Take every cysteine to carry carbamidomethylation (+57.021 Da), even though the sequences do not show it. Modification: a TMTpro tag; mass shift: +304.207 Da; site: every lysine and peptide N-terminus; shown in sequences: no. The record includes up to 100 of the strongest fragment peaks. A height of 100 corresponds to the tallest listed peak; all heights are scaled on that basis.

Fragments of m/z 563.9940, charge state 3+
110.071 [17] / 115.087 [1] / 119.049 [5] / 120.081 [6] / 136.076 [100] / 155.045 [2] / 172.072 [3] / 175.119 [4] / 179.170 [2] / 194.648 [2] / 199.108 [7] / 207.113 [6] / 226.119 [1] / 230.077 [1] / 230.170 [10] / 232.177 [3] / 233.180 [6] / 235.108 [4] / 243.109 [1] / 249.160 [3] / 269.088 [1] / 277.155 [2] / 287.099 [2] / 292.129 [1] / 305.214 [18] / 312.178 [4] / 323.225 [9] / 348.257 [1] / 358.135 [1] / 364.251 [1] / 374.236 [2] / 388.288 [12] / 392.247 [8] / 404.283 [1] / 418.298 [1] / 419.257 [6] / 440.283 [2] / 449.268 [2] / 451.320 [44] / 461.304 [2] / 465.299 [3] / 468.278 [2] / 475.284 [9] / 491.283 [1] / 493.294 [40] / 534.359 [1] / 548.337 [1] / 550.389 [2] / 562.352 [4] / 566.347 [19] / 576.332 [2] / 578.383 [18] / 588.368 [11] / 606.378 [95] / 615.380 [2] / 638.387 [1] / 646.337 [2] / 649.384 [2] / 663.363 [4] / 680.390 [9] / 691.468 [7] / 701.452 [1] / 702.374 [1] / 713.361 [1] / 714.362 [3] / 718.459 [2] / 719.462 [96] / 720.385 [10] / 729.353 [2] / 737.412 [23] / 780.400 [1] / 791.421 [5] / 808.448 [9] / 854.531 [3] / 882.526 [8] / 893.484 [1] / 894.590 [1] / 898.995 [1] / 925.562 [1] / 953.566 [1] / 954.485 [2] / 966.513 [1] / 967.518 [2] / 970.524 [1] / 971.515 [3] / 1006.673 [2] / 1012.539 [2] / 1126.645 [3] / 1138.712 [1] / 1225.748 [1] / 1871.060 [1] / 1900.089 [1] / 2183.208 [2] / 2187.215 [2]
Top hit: STILYAGNDK (99%)
PTMs: only the fixed ones; Error: +0.4 ppm; Intensity explained: 78%; Bond coverage: 9 of 9; Measured neutral mass: 1688.960 Da; Order not shown by the fragments: none
Fragment assignments: 136.076 imm Y, 719.462 b4, 606.378 b3, 451.320 y1, 493.294 b2, 737.412 y4, 566.347 y2, 305.214 cleaved tag, 578.383 a3, 588.368 b3-H2O, 720.385 y4-NH3, 808.448 y5, 475.284 b2-H2O, 680.390 y3, 392.247 b1, 882.526 b5, 691.468 a4, 207.113 internal YA-CO, 791.421 y5-NH3, 235.108 internal YA, 663.363 y3-NH3, 854.531 a5, 249.160 internal LY-CO, 465.299 a2, 971.515 y6, 172.072 internal GN, 287.099 internal GND, 277.155 internal LY, 954.485 y6-NH3, 548.337 y2-H2O, 491.283 internal TILY, 230.077 internal ND, 243.109 internal AGN, 953.566 b6, 701.452 b4-H2O, 358.135 internal AGND, 925.562 a6, 292.129 internal YAG, 364.251 a1

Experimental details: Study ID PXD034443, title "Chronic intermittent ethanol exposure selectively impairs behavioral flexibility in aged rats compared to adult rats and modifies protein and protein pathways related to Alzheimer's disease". Organism: Rattus norvegicus. Experimental condition: material: hippocampus; time: aged (70 weeks old at start); tmt mix: ethanol gavage and water gavage rats; fraction: 8. The protease used was trypsin. Instrument of acquisition: Q Exactive HF.